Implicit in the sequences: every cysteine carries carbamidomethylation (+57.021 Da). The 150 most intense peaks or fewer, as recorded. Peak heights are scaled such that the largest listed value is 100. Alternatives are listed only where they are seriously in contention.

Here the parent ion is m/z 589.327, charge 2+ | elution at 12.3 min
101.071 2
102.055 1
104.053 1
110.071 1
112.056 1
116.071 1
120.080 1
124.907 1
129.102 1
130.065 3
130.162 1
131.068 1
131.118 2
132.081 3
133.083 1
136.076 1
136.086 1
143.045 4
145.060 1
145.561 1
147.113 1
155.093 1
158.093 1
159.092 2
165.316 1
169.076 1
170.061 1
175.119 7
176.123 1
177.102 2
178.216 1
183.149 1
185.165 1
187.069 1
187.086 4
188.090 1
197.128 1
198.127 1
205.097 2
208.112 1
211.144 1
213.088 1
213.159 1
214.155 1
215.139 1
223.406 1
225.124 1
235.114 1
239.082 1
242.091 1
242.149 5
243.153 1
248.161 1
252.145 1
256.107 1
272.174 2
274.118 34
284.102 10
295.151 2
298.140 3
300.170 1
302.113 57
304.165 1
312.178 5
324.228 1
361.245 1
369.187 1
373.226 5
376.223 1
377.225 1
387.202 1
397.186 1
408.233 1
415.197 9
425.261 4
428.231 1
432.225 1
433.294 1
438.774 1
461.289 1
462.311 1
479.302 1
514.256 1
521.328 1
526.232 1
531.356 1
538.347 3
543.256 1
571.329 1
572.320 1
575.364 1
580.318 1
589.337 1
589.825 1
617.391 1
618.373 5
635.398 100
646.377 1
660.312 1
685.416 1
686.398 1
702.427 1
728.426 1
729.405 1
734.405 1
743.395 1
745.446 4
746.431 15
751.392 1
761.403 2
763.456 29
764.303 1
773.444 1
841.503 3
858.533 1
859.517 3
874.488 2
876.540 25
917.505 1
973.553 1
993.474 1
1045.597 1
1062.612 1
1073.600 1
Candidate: DWLQPLLHR
Confidence: 0.99
Theoretical neutral mass: 1176.6404 Da | Matched intensity: 82% | Neutral mass: 1176.639 Da | Stretches of unproven order: none
What each peak is: Imm-Q 101.071, Imm-H 110.071, y(1)-17 158.093, Imm-W 159.092, y(1) 175.119, y(1) isotope 176.123, internal PL-28 183.149, internal PL 211.144, internal LQ-28 214.155, internal LQ 242.149, internal LQ isotope 243.153, internal WL-28 272.174, a(2) 274.118, b(2)-18 284.102, y(2)-17 295.151, internal WL 300.170, b(2) 302.113, y(2) 312.178, internal PLL 324.228, a(3) 387.202, b(3)-18 397.186, y(3)-17 408.233, b(3) 415.197, y(3) 425.261, internal WLQ 428.231, y(7)^2+ 438.774, internal PLLH 461.289, b(4)-17 526.232, y(4) 538.347, b(4) 543.256, precursor-18^2+ 580.318, y(5)-17 618.373, y(5) 635.398, y(6)-17 746.431, y(6) 763.456, y(7)-17 859.517, y(7) 876.540, y(8)-17 1045.597, y(8) 1062.612

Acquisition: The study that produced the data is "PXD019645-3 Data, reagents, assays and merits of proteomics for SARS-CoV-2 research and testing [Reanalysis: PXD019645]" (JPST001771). The study provides deep proteomes of cell line models used in SARS-CoV-2 research (Calu-3, Caco-2, ACE2-transfected A549, Vero E6) and follows proteome changes upon SARS-CoV-2 infection of Vero E6 cells. It also builds spectral libraries for DIA and PRM assays of viral proteins. Recorded for this sample: material: cells. Proteins were cut into peptides with trypsin. For these measurements the instrument was Orbitrap Fusion Lumos.